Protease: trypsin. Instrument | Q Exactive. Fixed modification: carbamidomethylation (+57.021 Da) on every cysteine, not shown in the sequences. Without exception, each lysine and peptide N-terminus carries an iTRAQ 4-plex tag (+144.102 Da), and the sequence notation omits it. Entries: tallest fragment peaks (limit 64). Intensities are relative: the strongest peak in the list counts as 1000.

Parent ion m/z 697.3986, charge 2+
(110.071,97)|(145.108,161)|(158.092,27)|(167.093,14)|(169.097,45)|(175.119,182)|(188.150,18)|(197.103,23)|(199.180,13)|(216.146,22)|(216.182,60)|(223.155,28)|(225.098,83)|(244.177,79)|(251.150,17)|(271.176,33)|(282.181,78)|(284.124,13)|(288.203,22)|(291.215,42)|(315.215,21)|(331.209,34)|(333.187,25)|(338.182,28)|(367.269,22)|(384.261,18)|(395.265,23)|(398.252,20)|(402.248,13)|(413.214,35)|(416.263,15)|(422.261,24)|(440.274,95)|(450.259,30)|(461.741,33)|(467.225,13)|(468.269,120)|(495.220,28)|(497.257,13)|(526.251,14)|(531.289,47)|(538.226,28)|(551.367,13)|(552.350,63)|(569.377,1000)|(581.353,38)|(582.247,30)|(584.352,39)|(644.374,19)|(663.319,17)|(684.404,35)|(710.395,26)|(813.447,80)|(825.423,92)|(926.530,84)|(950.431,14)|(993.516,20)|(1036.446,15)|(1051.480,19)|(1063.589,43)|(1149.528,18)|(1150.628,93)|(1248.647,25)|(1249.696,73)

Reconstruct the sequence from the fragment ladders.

The precursor ion (m/z 697.3986, charge 2+) has a neutral mass of 1392.783 Da.

In the y series, reading runs from the C-terminus and begins at water plus a proton (19.018):
y1 175.119: +156.101 = R
y2 288.203: +113.084 = L/I
y? 569.377: +281.174 = an unread stretch
y? 684.404: +115.027 = D
y? 813.447: +129.043 = E
y? 926.530: +113.083 = L/I
y? 1063.589: +137.059 = H
y? 1150.628: +87.039 = S
From the last y ion to the whole peptide (MH+): 243.16 = V with the terminal +144.10

b ladder, read from the N-terminal end, beginning with a proton (1.007):
b1 244.177: +243.170 = V with the terminal +144.10
b2 331.209: +87.032 = S
b3 468.269: +137.060 = H
b4 581.353: +113.084 = L/I
b5 710.395: +129.042 = E
b6 825.423: +115.028 = D
b8 993.516: +168.093 = a gap consistent with A + P
Gap between the last b ion and the whole peptide (MH+, less water): 382.26 = an unread stretch

b 993.516 plus y 288.203 differs from the neutral mass plus two protons by 113.08 = L/I

Partial sequence: VSHLED[168.093]LLR. Any L could be I.

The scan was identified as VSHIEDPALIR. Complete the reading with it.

Gap 168.093 -> PA (168.090)
The whole peptide comes to 1392.785 Da, against 1392.783 measured.

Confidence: 0.99
Identified fragments: 110.071 Imm-H, 145.108 cleaved tag, 158.092 y1-17, 169.097 internal-PA, 175.119 y1, 197.103 internal-SH-28, 216.182 a1, 223.155 internal-HI-28, 225.098 internal-SH, 244.177 b1, 251.150 internal-HI, 271.176 y2-17, 282.181 internal-PAL, 284.124 internal-DPA, 288.203 y2, 331.209 b2, 338.182 internal-SHI, 384.261 y3-17, 395.265 internal-PALI, 413.214 b6^2, 440.274 a3, 450.259 b3-18, 461.741 b7^2, 467.225 internal-SHIE, 468.269 b3, 495.220 internal-HIED, 497.257 b8^2, 552.350 y5-17, 569.377 y5, 581.353 b4, 684.404 y6, 710.395 b5, 813.447 y7, 825.423 b6, 926.530 y8, 993.516 b8, 1063.589 y9, 1150.628 y10